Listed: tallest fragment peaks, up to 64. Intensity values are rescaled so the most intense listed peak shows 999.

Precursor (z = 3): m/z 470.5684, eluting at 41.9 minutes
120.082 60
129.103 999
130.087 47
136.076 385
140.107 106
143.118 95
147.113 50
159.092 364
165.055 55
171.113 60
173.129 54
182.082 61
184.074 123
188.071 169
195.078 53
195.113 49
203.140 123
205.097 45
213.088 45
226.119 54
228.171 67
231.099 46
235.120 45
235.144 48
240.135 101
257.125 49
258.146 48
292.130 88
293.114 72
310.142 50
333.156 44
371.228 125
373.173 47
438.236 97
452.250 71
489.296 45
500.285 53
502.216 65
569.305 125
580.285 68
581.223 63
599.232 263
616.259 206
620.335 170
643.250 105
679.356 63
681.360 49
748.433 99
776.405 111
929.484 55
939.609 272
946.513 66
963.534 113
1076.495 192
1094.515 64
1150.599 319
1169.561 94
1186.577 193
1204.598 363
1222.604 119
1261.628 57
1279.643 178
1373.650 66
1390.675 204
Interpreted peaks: 136.08 -> imm. Y, 182.08 -> y1, 240.14 -> b2-H2O, 258.15 -> b2, 292.13 -> y2-H2O, 293.11 -> y2-NH3, 310.14 -> y2, 373.17 -> b3, 438.24 -> y3, 502.22 -> b4, 599.23 -> b5-NH3, 616.26 -> b5, 681.36 -> y6
Best hit: KEDENLGSVKQY (0.99)
Mods: none
Bond coverage: 8 of 11
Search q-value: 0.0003
Precursor neutral mass: 1408.683 Da
Order taken from the database: K1-E2, G7-V9
Likely also present: EEMRDKMRKW, 3+, precursor 470.23. Ions: 205.10 -> y1, 489.30 -> y3, 620.34 -> y4, 748.43 -> y5, 1076.50 -> b8, 1150.60 -> y8, 1204.60 -> b9, 1279.64 -> y9

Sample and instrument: The sample was sourced from Homo sapiens. Protease digestion: not performed. The measurements were made on orbitrap.